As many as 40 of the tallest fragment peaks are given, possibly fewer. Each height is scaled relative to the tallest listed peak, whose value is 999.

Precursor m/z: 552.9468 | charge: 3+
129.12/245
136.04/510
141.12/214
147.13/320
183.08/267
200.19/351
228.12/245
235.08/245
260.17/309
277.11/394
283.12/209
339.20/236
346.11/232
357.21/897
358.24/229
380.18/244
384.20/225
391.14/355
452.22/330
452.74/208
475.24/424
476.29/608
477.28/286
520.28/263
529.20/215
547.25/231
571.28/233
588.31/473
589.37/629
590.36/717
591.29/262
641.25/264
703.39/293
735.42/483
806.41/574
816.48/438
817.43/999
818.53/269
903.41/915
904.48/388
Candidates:
- YSFENIPANTYPIK (very strong)
Mods: none | Calculated monoisotopic mass: 1655.8195 Da | Bonds covered: 8 of 13 | From protein: Cna B-type (Tery_3498, Q10YT6) | Order not fixed by the main ion series: Y1-N5, N9-T10
Peak identities:
147.13 y1
260.17 y2
357.21 y3
520.28 y4
735.42 y6
806.41 y7
903.41 y8
452.22 y8^2+
641.25 b5
129.12 y1-H2O
339.20 y3-H2O
380.18 b3-H2O
547.25 prec-H2O^3+
136.04 Imm-Y
358.24 y3 13C
904.48 y8 13C

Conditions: Species of origin: Trichodesmium erythraeum IMS101. Conditions of this sample: strain: IMS101. The digestion used trypsin. Spectra were acquired on Orbitrap Fusion. Fragments were measured at unit resolution, so match them within 0.5 m/z.